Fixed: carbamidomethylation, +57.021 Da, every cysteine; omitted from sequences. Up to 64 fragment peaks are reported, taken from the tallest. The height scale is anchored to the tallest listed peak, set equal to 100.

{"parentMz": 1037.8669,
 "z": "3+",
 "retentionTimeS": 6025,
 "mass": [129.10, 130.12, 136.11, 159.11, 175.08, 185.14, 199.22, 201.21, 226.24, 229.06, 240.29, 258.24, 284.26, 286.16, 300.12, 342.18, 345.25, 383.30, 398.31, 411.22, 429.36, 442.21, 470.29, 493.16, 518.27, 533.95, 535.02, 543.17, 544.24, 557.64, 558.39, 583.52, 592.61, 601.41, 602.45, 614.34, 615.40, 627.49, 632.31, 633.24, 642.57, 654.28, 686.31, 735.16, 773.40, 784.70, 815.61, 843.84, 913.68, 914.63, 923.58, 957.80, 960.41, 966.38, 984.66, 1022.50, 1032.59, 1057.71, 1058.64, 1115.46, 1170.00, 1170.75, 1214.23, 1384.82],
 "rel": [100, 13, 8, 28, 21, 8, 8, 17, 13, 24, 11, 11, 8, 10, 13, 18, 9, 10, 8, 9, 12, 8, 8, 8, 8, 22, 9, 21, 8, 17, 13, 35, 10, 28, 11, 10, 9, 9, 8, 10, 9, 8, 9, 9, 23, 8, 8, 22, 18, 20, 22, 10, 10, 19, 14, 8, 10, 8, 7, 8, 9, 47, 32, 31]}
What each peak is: y1 (175.08), y5 (601.41), y14++ (843.84), y16++ (957.80), y17++ (1022.50), y18++ (1057.71), y20++ (1170.00), b3 (345.25), b4 (442.21), b6 (686.31), b7 (773.40), y2-H2O (286.16), b2-H2O (199.22), y5 iso1 (602.45)
Ranking:
- SEKPMLSPQAELDLLETDERLDALLER	0.99
Mods: none | Monoisotopic mass: 3110.5805 Da | Bond coverage: 10 of 26 | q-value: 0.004 | Precursor neutral mass: 3110.579 Da

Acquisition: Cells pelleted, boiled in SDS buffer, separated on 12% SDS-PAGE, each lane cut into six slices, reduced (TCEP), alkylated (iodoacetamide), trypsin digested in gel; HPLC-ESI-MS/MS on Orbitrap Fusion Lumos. The sample: organism: Salmonella enterica serovar Typhimurium; material: cells; medium: M9CA medium with glucose. Digestion of the proteins employed trypsin. The mass spectrometer used for acquisition was Orbitrap Fusion Lumos. Fragment tolerance: 0.5 m/z.